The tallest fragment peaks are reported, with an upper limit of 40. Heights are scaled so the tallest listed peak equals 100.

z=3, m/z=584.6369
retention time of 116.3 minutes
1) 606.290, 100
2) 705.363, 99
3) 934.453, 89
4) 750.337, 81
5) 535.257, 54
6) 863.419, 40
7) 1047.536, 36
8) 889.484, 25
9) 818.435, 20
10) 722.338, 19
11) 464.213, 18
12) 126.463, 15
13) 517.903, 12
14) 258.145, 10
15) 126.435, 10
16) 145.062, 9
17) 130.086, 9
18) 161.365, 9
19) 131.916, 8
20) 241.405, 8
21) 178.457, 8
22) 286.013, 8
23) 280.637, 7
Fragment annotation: 464.213: y4; 535.257: y5 +A; 606.290: y6 +A; 705.363: y7 +V; 818.435: y8 +L; 889.484: y9 +A; 750.337: b9; 863.419: b10 +I; 934.453: b11 +A; 1047.536: b12 +L; 130.086: y1-NH3; 258.145: y2-H2O; 722.338: a9; 145.062: GS internal
ID: DGSGVGAALIALVAAGMEK and a sodium ion in place of a proton (+21.982 Da), position not fixed by the fragments (prob. 0.40); alternatively other (prob. 0.60)

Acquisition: Origin (species): Sordaria macrospora. Conditions of this sample: strain: R19027 (wild type); genotype: wild type; genome: PRJNA391581; material: mycelium; time: 7 days; medium: BMM liquid medium; method: trypsin digestion, pH 8. The protein sample was treated with trypsin for digestion.